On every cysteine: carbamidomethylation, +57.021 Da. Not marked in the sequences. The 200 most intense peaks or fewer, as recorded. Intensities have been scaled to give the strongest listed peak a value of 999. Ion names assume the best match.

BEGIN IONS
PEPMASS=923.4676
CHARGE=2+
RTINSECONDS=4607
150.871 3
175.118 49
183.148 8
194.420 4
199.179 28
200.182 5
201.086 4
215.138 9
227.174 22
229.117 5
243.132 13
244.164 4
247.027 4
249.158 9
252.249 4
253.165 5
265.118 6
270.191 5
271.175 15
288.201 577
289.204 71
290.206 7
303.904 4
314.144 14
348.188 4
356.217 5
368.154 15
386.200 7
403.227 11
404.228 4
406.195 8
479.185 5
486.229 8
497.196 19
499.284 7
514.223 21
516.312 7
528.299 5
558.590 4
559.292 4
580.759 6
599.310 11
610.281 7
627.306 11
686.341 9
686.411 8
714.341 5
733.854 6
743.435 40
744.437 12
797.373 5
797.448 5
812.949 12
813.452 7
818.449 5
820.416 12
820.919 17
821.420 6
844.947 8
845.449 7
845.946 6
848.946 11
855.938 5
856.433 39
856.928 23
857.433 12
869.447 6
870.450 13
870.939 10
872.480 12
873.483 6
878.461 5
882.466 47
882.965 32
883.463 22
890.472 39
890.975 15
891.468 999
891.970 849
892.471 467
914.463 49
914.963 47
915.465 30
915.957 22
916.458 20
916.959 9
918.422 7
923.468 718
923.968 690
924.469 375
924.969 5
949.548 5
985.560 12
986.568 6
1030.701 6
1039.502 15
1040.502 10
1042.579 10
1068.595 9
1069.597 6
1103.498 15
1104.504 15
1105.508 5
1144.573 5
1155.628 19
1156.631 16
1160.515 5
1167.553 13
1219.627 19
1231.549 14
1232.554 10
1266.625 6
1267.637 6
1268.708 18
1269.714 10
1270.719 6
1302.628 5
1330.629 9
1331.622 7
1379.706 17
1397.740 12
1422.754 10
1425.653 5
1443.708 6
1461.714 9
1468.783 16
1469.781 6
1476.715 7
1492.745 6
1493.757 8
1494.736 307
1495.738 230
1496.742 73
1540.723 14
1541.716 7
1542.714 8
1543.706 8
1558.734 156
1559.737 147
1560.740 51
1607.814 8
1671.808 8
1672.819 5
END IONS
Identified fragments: 175.118 [y1] | 288.201 [y2] | 403.227 [y3] | 516.312 [y4] | 686.411 [y6] | 743.435 [y7] | 872.480 [y8] | 985.560 [y9] | 1219.627 [y11] | 844.947 [y15(2+)] | 314.144 [b2] | 514.223 [b4] | 627.306 [b5] | 714.341 [b6] | 1103.498 [b9] | 1160.515 [b10] | 580.759 [b10(2+)] | 1231.549 [b11] | 1330.629 [b12] | 1443.708 [b13] | 1558.734 [b14] | 1671.808 [b15] | 270.191 [y2-H2O] | 271.175 [y2-NH3] | 386.200 [y3-NH3] | 499.284 [y4-NH3] | 1068.595 [y10-CH4SO] | 1155.628 [y11-CH4SO] | 1268.708 [y12-CH4SO] | 1468.783 [y14-CH4SO] | 812.949 [y15-CH4SO(2+)] | 368.154 [b3-NH3] | 497.196 [b4-NH3] | 610.281 [b5-NH3] | 797.373 [b7-CH4SO] | 1039.502 [b9-CH4SO] | 1167.553 [b11-CH4SO] | 1266.625 [b12-CH4SO] | 1379.706 [b13-CH4SO] | 1494.736 [b14-CH4SO] | 1540.723 [b14-H2O] | 1607.814 [b15-CH4SO] | 486.229 [a4] | 599.310 [a5] | 686.341 [a6] | 1302.628 [a12] | 891.468 [precursor-CH4SO(2+)] | 914.463 [precursor-H2O(2+)] | 923.468 [precursor(2+)] | 289.204 [y2 iso1] | 290.206 [y2 iso2] | 404.228 [y3 iso1] | 744.437 [y7 iso1] | 813.452 [y15-CH4SO(2+) iso1] | 845.449 [y15(2+) iso1] | 845.946 [y15(2+) iso2] | 873.483 [y8 iso1] | 891.970 [precursor-CH4SO(2+) iso1] | 892.471 [precursor-CH4SO(2+) iso2] | 914.963 [precursor-H2O(2+) iso1] | 915.465 [precursor-H2O(2+) iso2] | 923.968 [precursor(2+) iso1] | 924.469 [precursor(2+) iso2] | 924.969 [precursor(2+) iso3] | 986.568 [y9 iso1] | 1040.502 [b9-CH4SO iso1] | 1069.597 [y10-CH4SO iso1] | 1104.504 [b9 iso1] | 1105.508 [b9 iso2] | 1156.631 [y11-CH4SO iso1] | 1232.554 [b11 iso1] | 1267.637 [b12-CH4SO iso1] | 1269.714 [y12-CH4SO iso1] | 1270.719 [y12-CH4SO iso2] | 1331.622 [b12 iso1] | 1469.781 [y14-CH4SO iso1] | 1495.738 [b14-CH4SO iso1] | 1496.742 [b14-CH4SO iso2] | 1541.716 [b14-H2O iso1] | 1542.714 [b14-H2O iso2] | 1543.706 [b14-H2O iso3] | 1559.737 [b14 iso1] | 1560.740 [b14 iso2] | 1672.819 [b15 iso1]
Best match: [Formyl]-ERAEISM[Oxidation]LEGAVLDIR [0.85]
Monoisotopic mass: 1844.9302 Da
Error: -5.2 ppm
Explained intensity: 91%
Cleavages seen: 14 of 15
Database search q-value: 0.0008
Observed mass: 1844.921 Da
Residues whose order the peaks leave open: A3-E4

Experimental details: The sample derives from Mus musculus. The study asks how the Rac-GEF Tiam1 controls neutrophil adhesion, migration and effector responses. Proteins binding nucleotide-free GST-Rac1-G15A were pulled down from fMLP-stimulated wild type and Tiam1 knockout mouse neutrophils and identified by mass spectrometry. Recorded for this sample: material: neutrophils; treatment: fMLP; bait GST-Rac1-G15A; extract: GST-Rac1-G15A pull-down, high-pH reversed-phase fractions. The digesting enzyme was trypsin. Which instrument and fragmentation? Orbitrap Fusion Lumos and HCD.